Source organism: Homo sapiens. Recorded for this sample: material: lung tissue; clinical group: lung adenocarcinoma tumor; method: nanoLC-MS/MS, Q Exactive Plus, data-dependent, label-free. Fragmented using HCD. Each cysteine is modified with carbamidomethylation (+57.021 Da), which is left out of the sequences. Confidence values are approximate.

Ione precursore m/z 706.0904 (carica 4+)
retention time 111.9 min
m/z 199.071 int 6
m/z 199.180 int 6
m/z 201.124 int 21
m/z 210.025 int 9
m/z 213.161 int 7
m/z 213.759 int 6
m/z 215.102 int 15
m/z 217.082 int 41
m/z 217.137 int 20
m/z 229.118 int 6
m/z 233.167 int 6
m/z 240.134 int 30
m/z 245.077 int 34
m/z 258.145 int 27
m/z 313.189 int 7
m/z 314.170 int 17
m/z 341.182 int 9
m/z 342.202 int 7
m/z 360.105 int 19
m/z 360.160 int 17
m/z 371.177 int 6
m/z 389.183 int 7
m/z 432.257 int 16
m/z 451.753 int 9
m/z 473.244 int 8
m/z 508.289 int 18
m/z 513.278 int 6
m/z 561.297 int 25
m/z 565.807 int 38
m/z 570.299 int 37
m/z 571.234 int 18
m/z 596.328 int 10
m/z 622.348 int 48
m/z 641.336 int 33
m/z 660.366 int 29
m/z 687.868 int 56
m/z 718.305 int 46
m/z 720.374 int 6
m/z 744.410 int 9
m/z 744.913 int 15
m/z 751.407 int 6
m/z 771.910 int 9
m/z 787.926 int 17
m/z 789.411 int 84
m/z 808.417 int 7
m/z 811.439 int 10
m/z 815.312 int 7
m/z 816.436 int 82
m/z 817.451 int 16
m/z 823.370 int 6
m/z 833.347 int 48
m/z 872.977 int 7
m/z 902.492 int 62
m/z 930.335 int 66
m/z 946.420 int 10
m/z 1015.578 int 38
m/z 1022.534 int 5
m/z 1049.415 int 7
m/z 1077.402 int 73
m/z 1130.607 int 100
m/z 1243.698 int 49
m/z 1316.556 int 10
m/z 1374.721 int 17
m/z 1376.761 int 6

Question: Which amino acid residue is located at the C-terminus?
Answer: Arginine, symbol R.

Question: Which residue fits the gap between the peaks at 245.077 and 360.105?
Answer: A gap of 115.028 fits aspartate (D), residue mass 115.027.

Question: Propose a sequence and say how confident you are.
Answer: DEDPDKDDFLGSLMIDLIEVEKER [near certain]

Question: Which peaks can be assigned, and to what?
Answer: 201.124 -> internal SL, 217.082 -> a2, 229.118 -> internal ID, 240.134 -> internal EK-H2O, 245.077 -> b2, 258.145 -> internal EK, 341.182 -> internal PDK, 342.202 -> internal IDL, 360.105 -> b3, 360.160 -> internal MID, 389.183 -> internal GSLM, 432.257 -> y3, 451.753 -> y7(2+), 473.244 -> internal LMID, 508.289 -> y8(2+), 561.297 -> y4, 565.807 -> y9(2+), 571.234 -> internal PDKDD, 622.348 -> y10(2+), 660.366 -> y5, 687.868 -> y11(2+), 718.305 -> internal PDKDDF, 744.410 -> y12(2+), 744.913 -> y12(2+) M+1, 787.926 -> y13(2+), 789.411 -> y6, 815.312 -> b7, 816.436 -> y14(2+), 872.977 -> y15(2+), 902.492 -> y7, 930.335 -> b8, 1015.578 -> y8, 1077.402 -> b9, 1130.607 -> y9, 1243.698 -> y10, 1374.721 -> y11